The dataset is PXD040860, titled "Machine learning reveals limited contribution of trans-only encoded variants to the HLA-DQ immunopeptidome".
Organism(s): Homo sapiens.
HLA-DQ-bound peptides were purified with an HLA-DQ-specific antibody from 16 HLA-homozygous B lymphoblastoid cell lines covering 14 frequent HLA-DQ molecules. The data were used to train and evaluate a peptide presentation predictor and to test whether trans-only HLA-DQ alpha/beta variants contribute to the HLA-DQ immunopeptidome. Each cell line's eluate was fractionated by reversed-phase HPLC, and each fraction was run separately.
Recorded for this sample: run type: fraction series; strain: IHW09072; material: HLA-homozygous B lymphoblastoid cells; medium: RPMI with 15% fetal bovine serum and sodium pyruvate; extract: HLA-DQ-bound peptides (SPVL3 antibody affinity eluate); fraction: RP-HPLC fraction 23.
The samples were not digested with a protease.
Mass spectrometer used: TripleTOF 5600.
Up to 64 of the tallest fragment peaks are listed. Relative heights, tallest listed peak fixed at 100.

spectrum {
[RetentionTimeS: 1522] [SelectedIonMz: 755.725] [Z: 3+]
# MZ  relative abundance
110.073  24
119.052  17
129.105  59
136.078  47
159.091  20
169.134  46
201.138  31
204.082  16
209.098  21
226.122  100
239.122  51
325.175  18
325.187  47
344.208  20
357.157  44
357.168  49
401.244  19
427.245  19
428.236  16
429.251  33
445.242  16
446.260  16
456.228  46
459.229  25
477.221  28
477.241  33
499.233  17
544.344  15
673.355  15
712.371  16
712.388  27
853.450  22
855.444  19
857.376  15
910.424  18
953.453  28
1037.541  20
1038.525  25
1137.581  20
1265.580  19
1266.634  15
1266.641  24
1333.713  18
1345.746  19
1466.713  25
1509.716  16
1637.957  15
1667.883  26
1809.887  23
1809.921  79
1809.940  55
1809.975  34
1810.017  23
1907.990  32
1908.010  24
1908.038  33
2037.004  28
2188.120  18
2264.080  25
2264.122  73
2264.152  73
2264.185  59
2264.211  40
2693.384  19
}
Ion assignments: 477.221: y4 | 239.122: y4++ | 910.424: y8 | 1038.525: y9 | 1137.581: y10 | 1266.634: y11 | 1809.940: y16 | 357.157: b3 | 456.228: b4 | 428.236: a4 | 136.078: imm. Y
Call: MPQVPVFTVEVKNYGVKNSE - 0.90
Monoisotopic mass: 2264.1511 Da
Explained intensity: 19%
Backbone bonds with an ion: 7 of 19
Residues the ladder does not order: M1-Q3, P5-V9, N13-V16, K17-E20